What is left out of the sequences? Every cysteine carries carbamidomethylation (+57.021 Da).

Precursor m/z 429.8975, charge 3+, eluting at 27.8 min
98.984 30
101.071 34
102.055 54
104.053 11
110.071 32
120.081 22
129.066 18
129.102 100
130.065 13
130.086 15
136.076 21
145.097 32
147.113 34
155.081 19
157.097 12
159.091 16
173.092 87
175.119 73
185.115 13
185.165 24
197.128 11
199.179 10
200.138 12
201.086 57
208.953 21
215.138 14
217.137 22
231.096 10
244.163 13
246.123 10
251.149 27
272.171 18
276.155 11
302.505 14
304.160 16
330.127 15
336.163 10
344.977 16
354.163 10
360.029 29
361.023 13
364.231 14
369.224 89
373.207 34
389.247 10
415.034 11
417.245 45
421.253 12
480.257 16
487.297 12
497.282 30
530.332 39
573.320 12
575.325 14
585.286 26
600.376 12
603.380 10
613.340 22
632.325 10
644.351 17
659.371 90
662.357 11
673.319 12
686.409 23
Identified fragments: y(1) +R 175.12; y(2) +P 272.17; y(3) +P 369.22; y(3)++ 185.12; y(4) +Q 497.28; b(2) +LH 251.15; b(3) +L 364.23; b(4) +G 421.25; b(6) +PG 575.33; b(7) +S 662.36; y(4)-NH3 480.26; b(7)-H2O 644.35; imm. Q 101.07; imm. E 102.06; imm. H 110.07
Candidates, best first:
- LHLGPGSEQPPR (prob. 99%)
Formula: C56H90N18O17
Precursor mass error: -1.9 ppm
Cleavages seen: 9 of 11
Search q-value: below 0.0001
Stretches of unproven order: L1-H2, P5-G6

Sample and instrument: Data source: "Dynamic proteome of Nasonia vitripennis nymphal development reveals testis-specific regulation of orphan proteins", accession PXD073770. The material is from Nasonia vitripennis. Proteolysis: trypsin. Acquisition was done on Q Exactive HF.